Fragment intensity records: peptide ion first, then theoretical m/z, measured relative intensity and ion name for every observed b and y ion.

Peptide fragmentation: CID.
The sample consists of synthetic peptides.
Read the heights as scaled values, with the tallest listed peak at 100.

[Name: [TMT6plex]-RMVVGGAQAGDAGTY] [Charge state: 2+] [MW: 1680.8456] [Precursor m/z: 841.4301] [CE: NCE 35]
(386.271) 1 (b1+)
(514.797) 6 (b8++)
(550.316) 4 (b9++)
(578.827) 3 (b10++)
(616.380) 4 (b3+)
(636.340) 100 (b11++)
(654.273) 1 (y7+)
(671.859) 11 (b12++)
(700.369) 14 (b13++)
(715.449) 7 (b4+)
(750.893) 13 (b14++)
(772.470) 1 (b5+)
(829.492) 1 (b6+)
(900.529) 3 (b7+)
(967.412) 1 (y11+)
(1028.587) 5 (b8+)
(1099.624) 4 (b9+)
(1156.646) 2 (b10+)
(1271.673) 3 (b11+)
(1342.710) 1 (b12+)
(1399.731) 1 (b13+)
//

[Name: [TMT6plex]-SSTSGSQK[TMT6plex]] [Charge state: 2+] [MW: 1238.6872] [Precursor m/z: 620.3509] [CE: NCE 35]
(317.202) 37 (b1+)
(376.276) 100 (y1+)
(404.234) 32 (b2+)
(418.737) 2 (y6++)
(462.253) 4 (y7++)
(504.334) 33 (y2+)
(505.282) 83 (b3+)
(591.366) 32 (y3+)
(592.314) 49 (b4+)
(648.388) 48 (y4+)
(649.335) 33 (b5+)
(735.420) 87 (y5+)
(736.367) 58 (b6+)
(836.468) 58 (y6+)
(864.426) 57 (b7+)
(923.500) 57 (y7+)
//

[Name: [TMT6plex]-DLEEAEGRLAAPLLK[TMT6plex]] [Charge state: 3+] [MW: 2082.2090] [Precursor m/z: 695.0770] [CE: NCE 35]
(301.726) 1 (y3++)
(345.197) 11 (b1+)
(350.252) 2 (y4++)
(376.276) 15 (y1+)
(458.281) 6 (b2+)
(489.360) 14 (y2+)
(555.882) 2 (y8++)
(565.288) 22 (b8++)
(584.392) 100 (y9++)
(587.324) 18 (b3+)
(602.444) 5 (y3+)
(621.830) 4 (b9++)
(648.914) 5 (y10++)
(657.349) 9 (b10++)
(684.432) 11 (y11++)
(699.497) 24 (y4+)
(716.366) 21 (b4+)
(741.393) 5 (b12++)
(748.954) 14 (y12++)
(770.534) 12 (y5+)
(787.404) 14 (b5+)
(797.936) 13 (b13++)
(813.475) 6 (y13++)
(841.571) 9 (y6+)
(854.478) 14 (b14++)
(870.017) 36 (y14++)
(916.446) 35 (b6+)
(954.655) 24 (y7+)
(973.468) 3 (b7+)
(1296.820) 1 (y10+)
(1313.690) 1 (b10+)
(1367.857) 1 (y11+)
(1384.727) 3 (b11+)
//

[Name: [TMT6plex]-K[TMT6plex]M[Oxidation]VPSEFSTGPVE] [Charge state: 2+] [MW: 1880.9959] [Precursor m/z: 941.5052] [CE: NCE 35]
(344.182) 5 (y3+)
(401.203) 5 (y4+)
(502.251) 5 (y5+)
(573.833) 8 (b6++)
(587.428) 5 (b1+)
(589.283) 4 (y6+)
(647.367) 6 (b7++)
(690.883) 14 (b8++)
(734.464) 5 (b2+)
(736.351) 4 (y7+)
(741.407) 23 (b9++)
(769.918) 36 (b10++)
(818.444) 12 (b11++)
(833.532) 17 (b3+)
(867.979) 100 (b12++)
(1017.617) 1 (b5+)
(1049.479) 13 (y10+)
(1146.659) 10 (b6+)
(1148.547) 1 (y11+)
(1293.728) 12 (b7+)
(1380.760) 9 (b8+)
(1481.807) 6 (b9+)
(1538.829) 9 (b10+)
//

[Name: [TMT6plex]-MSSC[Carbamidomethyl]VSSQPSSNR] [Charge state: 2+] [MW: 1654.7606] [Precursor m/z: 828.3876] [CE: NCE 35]
(289.162) 3 (y2+)
(361.211) 26 (b1+)
(376.194) 3 (y3+)
(448.243) 17 (b2+)
(463.226) 3 (y4+)
(535.275) 12 (b3+)
(560.279) 71 (y5+)
(561.254) 15 (y10++)
(604.770) 8 (y11++)
(688.337) 10 (y6+)
(695.305) 44 (b4+)
(775.369) 26 (y7+)
(794.374) 48 (b5+)
(862.401) 51 (y8+)
(881.406) 33 (b6+)
(961.470) 25 (y9+)
(968.438) 21 (b7+)
(1096.496) 100 (b8+)
(1121.500) 21 (y10+)
(1193.549) 1 (b9+)
(1208.532) 27 (y11+)
(1280.581) 7 (b10+)
(1295.564) 62 (y12+)
(1367.613) 3 (b11+)
(1481.656) 12 (b12+)
//

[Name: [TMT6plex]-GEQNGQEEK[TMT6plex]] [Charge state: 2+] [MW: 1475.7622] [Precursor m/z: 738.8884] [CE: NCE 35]
(287.192) 14 (b1+)
(376.276) 88 (y1+)
(381.713) 5 (y4++)
(416.234) 83 (b2+)
(467.246) 5 (y6++)
(505.318) 93 (y2+)
(531.275) 7 (y7++)
(544.293) 50 (b3+)
(634.361) 45 (y3+)
(658.336) 71 (b4+)
(715.357) 52 (b5+)
(762.419) 17 (y4+)
(819.441) 60 (y5+)
(843.416) 45 (b6+)
(933.484) 57 (y6+)
(972.458) 100 (b7+)
(1061.542) 36 (y7+)
(1101.501) 93 (b8+)
(1190.585) 7 (y8+)
//

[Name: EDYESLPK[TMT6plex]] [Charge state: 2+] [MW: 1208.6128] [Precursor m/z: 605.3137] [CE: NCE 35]
(376.276) 6 (y1+)
(408.140) 1 (b3+)
(473.328) 100 (y2+)
(483.279) 1 (y6++)
(537.183) 4 (b4+)
(586.413) 5 (y3+)
(624.215) 2 (b5+)
(673.445) 5 (y4+)
(737.299) 49 (b6+)
(802.487) 2 (y5+)
(834.352) 1 (b7+)
//

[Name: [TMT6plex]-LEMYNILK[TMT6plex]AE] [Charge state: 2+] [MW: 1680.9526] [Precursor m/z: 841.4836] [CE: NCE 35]
(343.254) 10 (b1+)
(472.297) 20 (b2+)
(540.319) 1 (y7++)
(576.355) 14 (y3+)
(603.337) 13 (b3+)
(605.839) 2 (y8++)
(670.360) 3 (y9++)
(689.440) 18 (y4+)
(732.438) 100 (b8++)
(766.401) 54 (b4+)
(767.957) 45 (b9++)
(802.524) 10 (y5+)
(880.444) 19 (b5+)
(916.567) 15 (y6+)
(993.528) 21 (b6+)
(1079.630) 18 (y7+)
(1106.612) 15 (b7+)
(1210.670) 16 (y8+)
(1339.713) 15 (y9+)
//

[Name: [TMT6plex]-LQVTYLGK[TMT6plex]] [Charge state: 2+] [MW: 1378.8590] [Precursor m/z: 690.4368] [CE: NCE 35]
(343.254) 35 (b1+)
(376.276) 11 (y1+)
(433.297) 54 (y2+)
(471.313) 69 (b2+)
(546.381) 40 (y3+)
(570.381) 46 (b3+)
(671.429) 35 (b4+)
(709.445) 42 (y4+)
(810.492) 100 (y5+)
(834.492) 34 (b5+)
(909.561) 48 (y6+)
(947.576) 40 (b6+)
(1004.598) 11 (b7+)
(1037.619) 60 (y7+)
//

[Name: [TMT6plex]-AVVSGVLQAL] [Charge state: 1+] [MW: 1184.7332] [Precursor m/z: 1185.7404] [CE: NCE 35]
(400.276) 10 (b2+)
(499.344) 17 (b3+)
(586.376) 15 (b4+)
(643.398) 26 (b5+)
(742.466) 67 (b6+)
(855.550) 64 (b7+)
(983.609) 100 (b8+)
(1054.646) 96 (b9+)
//

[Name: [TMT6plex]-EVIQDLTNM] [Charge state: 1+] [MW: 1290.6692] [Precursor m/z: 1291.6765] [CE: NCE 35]
(359.213) 1 (b1+)
(458.281) 14 (b2+)
(571.365) 20 (b3+)
(699.424) 20 (b4+)
(814.451) 100 (b5+)
(834.403) 1 (y7+)
(927.535) 50 (b6+)
(933.471) 1 (y8+)
(1028.583) 44 (b7+)
(1142.625) 49 (b8+)
//

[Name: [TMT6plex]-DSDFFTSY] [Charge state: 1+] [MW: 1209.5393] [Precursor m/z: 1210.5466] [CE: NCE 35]
(345.197) 4 (b1+)
(432.229) 6 (b2+)
(547.256) 100 (b3+)
(694.325) 52 (b4+)
(841.393) 77 (b5+)
(942.441) 50 (b6+)
(1029.473) 45 (b7+)
//

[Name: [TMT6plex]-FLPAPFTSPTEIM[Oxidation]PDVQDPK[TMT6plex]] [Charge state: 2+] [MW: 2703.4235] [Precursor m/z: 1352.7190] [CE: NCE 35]
(376.276) 1 (y1+)
(377.239) 2 (b1+)
(473.328) 100 (y2+)
(490.323) 18 (b2+)
(587.375) 3 (b3+)
(588.355) 4 (y3+)
(658.413) 20 (b4+)
(716.414) 4 (y4+)
(815.482) 15 (y5+)
(902.534) 8 (b6+)
(930.509) 1 (y6+)
(975.490) 1 (y15++)
(1003.581) 10 (b7+)
(1024.016) 3 (y16++)
(1027.562) 25 (y7+)
(1090.613) 16 (b8+)
(1108.061) 4 (y18++)
(1174.598) 7 (y8+)
(1287.682) 5 (y9+)
(1288.714) 5 (b10+)
(1416.724) 2 (y10+)
(1417.756) 12 (b11+)
(1530.841) 18 (b12+)
(1614.825) 17 (y12+)
(1677.876) 12 (b13+)
(1701.857) 5 (y13+)
(1802.904) 3 (y14+)
(1889.956) 8 (b15+)
(1989.024) 3 (b16+)
//